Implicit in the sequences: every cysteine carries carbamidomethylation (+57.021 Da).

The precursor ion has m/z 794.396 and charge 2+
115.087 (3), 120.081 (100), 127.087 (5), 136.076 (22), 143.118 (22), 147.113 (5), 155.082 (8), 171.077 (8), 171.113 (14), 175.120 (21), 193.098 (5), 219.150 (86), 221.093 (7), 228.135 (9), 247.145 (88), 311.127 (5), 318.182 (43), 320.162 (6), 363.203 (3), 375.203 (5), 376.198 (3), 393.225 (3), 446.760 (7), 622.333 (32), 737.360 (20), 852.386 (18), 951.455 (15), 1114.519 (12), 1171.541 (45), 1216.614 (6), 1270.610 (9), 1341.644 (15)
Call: FVAVGYVDDTQFAR, probability 99%
Formula: C73H106N18O22 | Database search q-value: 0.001 | Neutral mass: 1586.777 Da | Residues the ladder does not order: F1-V2, T10-Q11, F12-A13
Labelled peaks: [(120.081, "Imm-F"), (136.076, "Imm-Y"), (143.118, "int VA-CO"), (171.113, "int VA"), (175.120, "y1"), (193.098, "int GY-CO"), (219.150, "a2"), (221.093, "int GY"), (228.135, "int AVG"), (247.145, "b2"), (318.182, "b3"), (320.162, "int VGY"), (376.198, "y3-NH3"), (393.225, "y3"), (622.333, "y5"), (737.360, "y6"), (852.386, "y7"), (951.455, "y8"), (1114.519, "y9"), (1171.541, "y10"), (1270.610, "y11"), (1341.644, "y12")]

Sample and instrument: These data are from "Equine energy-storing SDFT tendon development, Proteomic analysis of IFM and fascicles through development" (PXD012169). The origin of the sample is Equus caballus. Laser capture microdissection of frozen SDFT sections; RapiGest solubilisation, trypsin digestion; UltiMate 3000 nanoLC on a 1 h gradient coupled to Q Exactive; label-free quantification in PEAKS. Sample details: material: superficial digital flexor tendon interfascicular matrix; time: 1-2 years. Digestion was done with trypsin. Source instrument: Q Exactive.